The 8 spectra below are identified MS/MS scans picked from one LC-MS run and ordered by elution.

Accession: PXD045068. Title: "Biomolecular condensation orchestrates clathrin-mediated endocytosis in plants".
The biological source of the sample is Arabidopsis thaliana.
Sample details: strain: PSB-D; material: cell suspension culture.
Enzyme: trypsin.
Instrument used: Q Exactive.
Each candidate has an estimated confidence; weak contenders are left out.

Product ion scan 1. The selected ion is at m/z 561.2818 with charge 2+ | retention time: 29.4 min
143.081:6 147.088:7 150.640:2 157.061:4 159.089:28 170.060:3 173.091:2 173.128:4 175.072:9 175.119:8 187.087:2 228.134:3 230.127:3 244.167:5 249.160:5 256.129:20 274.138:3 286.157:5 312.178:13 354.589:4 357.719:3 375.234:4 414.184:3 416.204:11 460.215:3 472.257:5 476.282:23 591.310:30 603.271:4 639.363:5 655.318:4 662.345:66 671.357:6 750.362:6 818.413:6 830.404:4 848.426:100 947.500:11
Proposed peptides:
* SSVWADTLSR (high, 99%)
Modified residues: none; Precursor error: -2.0 ppm; Bonds covered: 7 of 9; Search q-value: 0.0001; Measured neutral mass: 1120.549 Da; Order taken from the database: L8-S9
Assignments:
143.081 6 ?
147.088 7 ?
150.640 2 ?
157.061 4 b2-H2O
159.089 28 W immonium
170.060 3 ?
173.091 2 ?
173.128 4 ?
175.072 9 b2
175.119 8 y1
187.087 2 ?
228.134 3 ?
230.127 3 ?
244.167 5 ?
249.160 5 ?
256.129 20 b3-H2O
274.138 3 b3
286.157 5 int. VW
312.178 13 ?
354.589 4 ?
357.719 3 ?
375.234 4 y3
414.184 3 ?
416.204 11 y7-NH3++
460.215 3 b4
472.257 5 ?
476.282 23 y4
591.310 30 y5
603.271 4 ?
639.363 5 ?
655.318 4 ?
662.345 66 y6
671.357 6 ?
750.362 6 ?
818.413 6 ?
830.404 4 y7-H2O
848.426 100 y7
947.500 11 y8

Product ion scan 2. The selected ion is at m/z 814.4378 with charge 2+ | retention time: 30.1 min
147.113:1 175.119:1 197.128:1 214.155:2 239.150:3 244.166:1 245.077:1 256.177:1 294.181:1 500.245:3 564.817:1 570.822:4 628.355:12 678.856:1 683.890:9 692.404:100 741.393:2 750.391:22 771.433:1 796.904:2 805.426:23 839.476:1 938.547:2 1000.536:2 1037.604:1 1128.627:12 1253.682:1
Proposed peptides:
* EDVRPIFWANRPK (fairly high, 90%)
Modified residues: none; Precursor error: -1.2 ppm; Bonds covered: 5 of 12; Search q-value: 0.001; Measured neutral mass: 1626.861 Da; Order taken from the database: E1-D2, V3-R4, P5-F7, W8-R11
Assignments:
147.113 1 y1
175.119 1 ?
197.128 1 ?
214.155 2 ?
239.150 3 ?
244.166 1 y2
245.077 1 b2
256.177 1 int. VR
294.181 1 ?
500.245 3 b4
564.817 1 y9++
570.822 4 ?
628.355 12 ?
678.856 1 ?
683.890 9 y11-NH3++
692.404 100 y11++
741.393 2 b12++
750.391 22 ?
771.433 1 y6
796.904 2 ?
805.426 23 precursor-H2O++
839.476 1 ?
938.547 2 ?
1000.536 2 ?
1037.604 1 ?
1128.627 12 y9
1253.682 1 ?

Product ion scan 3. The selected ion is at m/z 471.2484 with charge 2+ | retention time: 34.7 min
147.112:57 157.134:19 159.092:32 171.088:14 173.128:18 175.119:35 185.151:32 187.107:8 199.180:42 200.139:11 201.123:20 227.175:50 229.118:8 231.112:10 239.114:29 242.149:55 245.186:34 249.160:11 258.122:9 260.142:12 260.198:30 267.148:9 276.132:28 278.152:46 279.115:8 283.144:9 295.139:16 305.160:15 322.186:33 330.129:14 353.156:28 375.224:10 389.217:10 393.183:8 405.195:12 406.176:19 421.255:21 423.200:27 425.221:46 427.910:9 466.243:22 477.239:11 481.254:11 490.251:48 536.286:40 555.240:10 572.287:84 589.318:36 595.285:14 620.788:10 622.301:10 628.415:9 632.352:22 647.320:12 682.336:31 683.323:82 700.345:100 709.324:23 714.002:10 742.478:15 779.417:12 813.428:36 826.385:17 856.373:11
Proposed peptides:
* GAIQFFMK (high, 99%)
Modified residues: none; Precursor error: -1.9 ppm; Bonds covered: 6 of 7; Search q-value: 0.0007; Measured neutral mass: 940.482 Da; Order taken from the database: G1-A2
Assignments:
147.112 57 y1
157.134 19 ?
159.092 32 ?
171.088 14 ?
173.128 18 ?
175.119 35 ?
185.151 32 ?
187.107 8 ?
199.180 42 ?
200.139 11 ?
201.123 20 ?
227.175 50 ?
229.118 8 ?
231.112 10 ?
239.114 29 ?
242.149 55 b3
245.186 34 ?
249.160 11 ?
258.122 9 ?
260.142 12 y2-H2O
260.198 30 ?
267.148 9 ?
276.132 28 ?
278.152 46 y2
279.115 8 ?
283.144 9 ?
295.139 16 ?
305.160 15 ?
322.186 33 ?
330.129 14 ?
353.156 28 ?
375.224 10 ?
389.217 10 int. IQF
393.183 8 ?
405.195 12 ?
406.176 19 ?
421.255 21 ?
423.200 27 int. QFF
425.221 46 y3
427.910 9 ?
466.243 22 ?
477.239 11 ?
481.254 11 ?
490.251 48 ?
536.286 40 int. IQFF
555.240 10 ?
572.287 84 y4
589.318 36 ?
595.285 14 ?
620.788 10 ?
622.301 10 ?
628.415 9 ?
632.352 22 ?
647.320 12 b6-NH3
682.336 31 ?
683.323 82 y5-NH3
700.345 100 y5
709.324 23 ?
714.002 10 ?
742.478 15 ?
779.417 12 ?
813.428 36 y6
826.385 17 ?
856.373 11 ?

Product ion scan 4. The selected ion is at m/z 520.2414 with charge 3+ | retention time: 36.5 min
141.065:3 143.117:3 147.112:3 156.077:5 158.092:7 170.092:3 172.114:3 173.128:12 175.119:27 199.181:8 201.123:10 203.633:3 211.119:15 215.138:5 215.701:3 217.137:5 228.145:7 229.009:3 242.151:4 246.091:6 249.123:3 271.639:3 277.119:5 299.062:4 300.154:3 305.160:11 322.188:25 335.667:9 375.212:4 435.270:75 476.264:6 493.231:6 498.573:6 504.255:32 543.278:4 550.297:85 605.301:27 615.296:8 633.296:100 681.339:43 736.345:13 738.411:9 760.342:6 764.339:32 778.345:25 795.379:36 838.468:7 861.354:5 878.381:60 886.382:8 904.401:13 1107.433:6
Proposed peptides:
* ARFEEMNMDLFR (high, 99%)
Modified residues: none; Precursor error: -2.9 ppm; Bonds covered: 10 of 11; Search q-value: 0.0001; Measured neutral mass: 1557.702 Da; Order taken from the database: A1-R2
Assignments:
141.065 3 ?
143.117 3 ?
147.112 3 ?
156.077 5 ?
158.092 7 y1-NH3
170.092 3 ?
172.114 3 ?
173.128 12 ?
175.119 27 y1
199.181 8 ?
201.123 10 ?
203.633 3 ?
211.119 15 b2-NH3
215.138 5 ?
215.701 3 ?
217.137 5 ?
228.145 7 b2
229.009 3 ?
242.151 4 ?
246.091 6 int. MN
249.123 3 int. FE-CO
271.639 3 ?
277.119 5 int. FE
299.062 4 ?
300.154 3 ?
305.160 11 y2-NH3
322.188 25 y2
335.667 9 ?
375.212 4 b3
435.270 75 y3
476.264 6 a4
493.231 6 ?
498.573 6 ?
504.255 32 b4
543.278 4 ?
550.297 85 y4
605.301 27 a5
615.296 8 ?
633.296 100 b5
681.339 43 y5
736.345 13 a6
738.411 9 ?
760.342 6 ?
764.339 32 b6
778.345 25 ?
795.379 36 y6
838.468 7 ?
861.354 5 b7-NH3
878.381 60 b7
886.382 8 ?
904.401 13 ?
1107.433 6 ?

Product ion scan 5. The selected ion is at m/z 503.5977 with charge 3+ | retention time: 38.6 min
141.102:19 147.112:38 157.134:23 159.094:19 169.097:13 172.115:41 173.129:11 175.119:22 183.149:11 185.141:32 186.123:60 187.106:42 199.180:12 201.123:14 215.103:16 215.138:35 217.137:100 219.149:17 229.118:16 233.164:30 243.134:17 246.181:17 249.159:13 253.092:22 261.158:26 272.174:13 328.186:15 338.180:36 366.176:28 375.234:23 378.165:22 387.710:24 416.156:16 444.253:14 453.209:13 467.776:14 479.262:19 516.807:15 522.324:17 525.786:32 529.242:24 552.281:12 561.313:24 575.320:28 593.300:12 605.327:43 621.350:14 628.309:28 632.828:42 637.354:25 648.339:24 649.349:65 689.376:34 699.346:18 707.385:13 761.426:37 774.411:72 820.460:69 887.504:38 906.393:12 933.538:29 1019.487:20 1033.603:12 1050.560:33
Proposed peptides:
* MLDVYIHDYLVK (high, 99%)
Modified residues: none; Precursor error: -2.1 ppm; Bonds covered: 10 of 11; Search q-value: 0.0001; Measured neutral mass: 1507.771 Da; Order taken from the database: Y9-L10
Assignments:
141.102 19 ?
147.112 38 y1
157.134 23 ?
159.094 19 ?
169.097 13 ?
172.115 41 ?
173.129 11 ?
175.119 22 ?
183.149 11 ?
185.141 32 ?
186.123 60 ?
187.106 42 ?
199.180 12 ?
201.123 14 ?
215.103 16 ?
215.138 35 ?
217.137 100 a2
219.149 17 ?
229.118 16 ?
233.164 30 ?
243.134 17 ?
246.181 17 y2
249.159 13 ?
253.092 22 ?
261.158 26 ?
272.174 13 ?
328.186 15 int. LDV
338.180 36 ?
366.176 28 int. IHD
375.234 23 ?
378.165 22 int. DVY
387.710 24 y6++
416.156 16 int. HDY
444.253 14 y7++
453.209 13 ?
467.776 14 ?
479.262 19 ?
516.807 15 ?
522.324 17 y4
525.786 32 y8++
529.242 24 int. YIHD
552.281 12 ?
561.313 24 ?
575.320 28 y9++
593.300 12 ?
605.327 43 ?
621.350 14 ?
628.309 28 ?
632.828 42 y10++
637.354 25 y5
648.339 24 ?
649.349 65 ?
689.376 34 y11++
699.346 18 ?
707.385 13 ?
761.426 37 ?
774.411 72 y6
820.460 69 ?
887.504 38 y7
906.393 12 ?
933.538 29 ?
1019.487 20 ?
1033.603 12 ?
1050.560 33 y8

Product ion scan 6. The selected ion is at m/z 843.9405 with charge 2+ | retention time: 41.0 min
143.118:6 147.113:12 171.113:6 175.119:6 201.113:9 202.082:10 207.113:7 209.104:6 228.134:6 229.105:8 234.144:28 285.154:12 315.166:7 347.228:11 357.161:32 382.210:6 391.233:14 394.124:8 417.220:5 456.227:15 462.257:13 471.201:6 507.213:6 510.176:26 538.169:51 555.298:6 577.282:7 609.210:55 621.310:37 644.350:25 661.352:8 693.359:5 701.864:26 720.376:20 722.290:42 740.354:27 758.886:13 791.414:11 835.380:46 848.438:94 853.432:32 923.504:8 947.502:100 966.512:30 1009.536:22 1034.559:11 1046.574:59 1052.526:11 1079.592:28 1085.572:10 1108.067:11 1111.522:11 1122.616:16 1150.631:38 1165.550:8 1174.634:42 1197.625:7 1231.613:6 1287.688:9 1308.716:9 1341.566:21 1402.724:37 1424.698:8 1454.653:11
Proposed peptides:
* GLNPMQVVGAVGFQNR (high, 99%)
Modified residues: none; Precursor error: -0.4 ppm; Bonds covered: 12 of 15; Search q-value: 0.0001; Measured neutral mass: 1685.866 Da; Order taken from the database: G1-L2, G12-F13, Q14-N15
Assignments:
143.118 6 a2
147.113 12 ?
171.113 6 b2
175.119 6 y1
201.113 9 ?
202.082 10 ?
207.113 7 ?
209.104 6 ?
228.134 6 int. VGA
229.105 8 ?
234.144 28 ?
285.154 12 b3
315.166 7 ?
347.228 11 ?
357.161 32 int. PMQ
382.210 6 b4
391.233 14 ?
394.124 8 ?
417.220 5 y3
456.227 15 int. LNPM
462.257 13 ?
471.201 6 int. NPMQ
507.213 6 ?
510.176 26 ?
538.169 51 ?
555.298 6 int. PMQVV
577.282 7 ?
609.210 55 ?
621.310 37 y5
644.350 25 ?
661.352 8 ?
693.359 5 y13-NH3++
701.864 26 y13++
720.376 20 y6
722.290 42 ?
740.354 27 ?
758.886 13 y14++
791.414 11 y7
835.380 46 ?
848.438 94 y8
853.432 32 ?
923.504 8 ?
947.502 100 y9
966.512 30 ?
1009.536 22 ?
1034.559 11 ?
1046.574 59 y10
1052.526 11 ?
1079.592 28 ?
1085.572 10 ?
1108.067 11 ?
1111.522 11 ?
1122.616 16 ?
1150.631 38 ?
1165.550 8 ?
1174.634 42 y11
1197.625 7 ?
1231.613 6 ?
1287.688 9 ?
1308.716 9 ?
1341.566 21 ?
1402.724 37 y13
1424.698 8 ?
1454.653 11 ?

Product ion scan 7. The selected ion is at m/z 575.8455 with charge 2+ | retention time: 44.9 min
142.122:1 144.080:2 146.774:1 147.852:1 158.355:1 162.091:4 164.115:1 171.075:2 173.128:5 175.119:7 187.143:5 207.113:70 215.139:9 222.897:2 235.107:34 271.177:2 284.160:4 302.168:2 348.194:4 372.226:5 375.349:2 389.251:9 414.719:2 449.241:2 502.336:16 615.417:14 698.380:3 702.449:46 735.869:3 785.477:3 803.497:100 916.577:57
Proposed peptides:
* SFITSLITLR (high, 99%)
Modified residues: none; Precursor error: +0.6 ppm; Bonds covered: 7 of 9; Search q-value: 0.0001; Measured neutral mass: 1149.676 Da; Order taken from the database: S1-F2, T8-L9
Assignments:
142.122 1 ?
144.080 2 ?
146.774 1 ?
147.852 1 ?
158.355 1 ?
162.091 4 ?
164.115 1 ?
171.075 2 ?
173.128 5 ?
175.119 7 y1
187.143 5 int. IT-CO
207.113 70 a2
215.139 9 int. IT
222.897 2 ?
235.107 34 b2
271.177 2 y2-NH3
284.160 4 int. ITS-H2O
302.168 2 int. ITS
348.194 4 b3
372.226 5 y3-NH3
375.349 2 ?
389.251 9 y3
414.719 2 ?
449.241 2 b4
502.336 16 y4
615.417 14 y5
698.380 3 ?
702.449 46 y6
735.869 3 ?
785.477 3 y7-H2O
803.497 100 y7
916.577 57 y8

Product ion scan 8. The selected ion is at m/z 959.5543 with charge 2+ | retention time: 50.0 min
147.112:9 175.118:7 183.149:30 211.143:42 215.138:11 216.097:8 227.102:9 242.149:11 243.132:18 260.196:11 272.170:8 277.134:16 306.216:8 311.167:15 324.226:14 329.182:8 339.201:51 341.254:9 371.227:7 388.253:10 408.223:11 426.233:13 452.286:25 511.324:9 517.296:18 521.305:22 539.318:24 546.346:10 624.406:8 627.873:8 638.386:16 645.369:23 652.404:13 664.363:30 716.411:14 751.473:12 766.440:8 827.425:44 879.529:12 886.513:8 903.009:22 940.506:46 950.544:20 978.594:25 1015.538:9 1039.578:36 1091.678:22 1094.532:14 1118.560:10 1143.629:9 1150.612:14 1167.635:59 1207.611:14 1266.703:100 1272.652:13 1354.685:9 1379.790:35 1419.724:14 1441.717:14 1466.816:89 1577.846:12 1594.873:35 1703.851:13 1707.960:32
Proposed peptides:
* LPLQSIVQVLYFEQLK (high, 99%)
Modified residues: none; Precursor error: -1.8 ppm; Bonds covered: 15 of 15; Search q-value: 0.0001; Measured neutral mass: 1917.094 Da; Order taken from the database: none
Assignments:
147.112 9 y1
175.118 7 ?
183.149 30 a2
211.143 42 b2
215.138 11 ?
216.097 8 int. QS
227.102 9 ?
242.149 11 int. LQ
243.132 18 ?
260.196 11 y2
272.170 8 ?
277.134 16 ?
306.216 8 b3-H2O
311.167 15 ?
324.226 14 b3
329.182 8 int. LQS
339.201 51 int. PLQ
341.254 9 ?
371.227 7 y3-NH3
388.253 10 y3
408.223 11 ?
426.233 13 int. PLQS
452.286 25 b4
511.324 9 a5
517.296 18 y4
521.305 22 b5-H2O
539.318 24 b5
546.346 10 ?
624.406 8 a6
627.873 8 ?
638.386 16 int. PLQSIV
645.369 23 ?
652.404 13 b6
664.363 30 y5
716.411 14 ?
751.473 12 b7
766.440 8 ?
827.425 44 y6
879.529 12 b8
886.513 8 ?
903.009 22 y15++
940.506 46 y7
950.544 20 precursor-H2O++
978.594 25 b9
1015.538 9 ?
1039.578 36 y8
1091.678 22 b10
1094.532 14 ?
1118.560 10 ?
1143.629 9 ?
1150.612 14 y9-NH3
1167.635 59 y9
1207.611 14 ?
1266.703 100 y10
1272.652 13 ?
1354.685 9 ?
1379.790 35 y11
1419.724 14 ?
1441.717 14 ?
1466.816 89 y12
1577.846 12 y13-NH3
1594.873 35 y13
1703.851 13 ?
1707.960 32 y14